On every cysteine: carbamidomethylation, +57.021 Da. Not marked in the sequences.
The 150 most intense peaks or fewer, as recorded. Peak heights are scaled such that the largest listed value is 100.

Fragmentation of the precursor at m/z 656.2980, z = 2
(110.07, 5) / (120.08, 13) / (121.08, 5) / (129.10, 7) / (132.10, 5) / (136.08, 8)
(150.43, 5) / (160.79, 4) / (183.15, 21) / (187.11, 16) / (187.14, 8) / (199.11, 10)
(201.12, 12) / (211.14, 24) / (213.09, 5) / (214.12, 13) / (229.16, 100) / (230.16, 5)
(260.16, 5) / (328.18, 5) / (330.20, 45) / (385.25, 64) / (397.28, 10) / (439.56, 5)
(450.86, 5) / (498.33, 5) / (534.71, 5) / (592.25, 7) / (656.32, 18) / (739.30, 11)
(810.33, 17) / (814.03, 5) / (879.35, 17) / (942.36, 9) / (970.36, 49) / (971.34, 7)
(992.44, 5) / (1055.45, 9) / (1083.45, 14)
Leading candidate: DLEEDHACIPL
Estimated probability: 99%
Modifications: only the fixed ones
Formula: C55H86N14O21S
Precursor mass error: +0.1 ppm
Specificity: one end was not made by the enzyme
Order not shown by the fragments: D1-H6
Ion assignments: y1+ +L 132.10 | y2+ +P 229.16 | b6+ 739.30 | b7+ +A 810.33 | b8+ +C 970.36 | b9+ +I 1083.45 | y2-H2O+ 211.14 | a2+ 201.12 | a8+ 942.36 | a9+ 1055.45 | imm H 110.07 | y2+ iso1 230.16

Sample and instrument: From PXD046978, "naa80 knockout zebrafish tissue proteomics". Source species: Danio rerio. Experimental condition: material: gut; genotype: wild type. enzyme=trypsin. Precursors were fragmented using HCD; instrument: Orbitrap Exploris 480.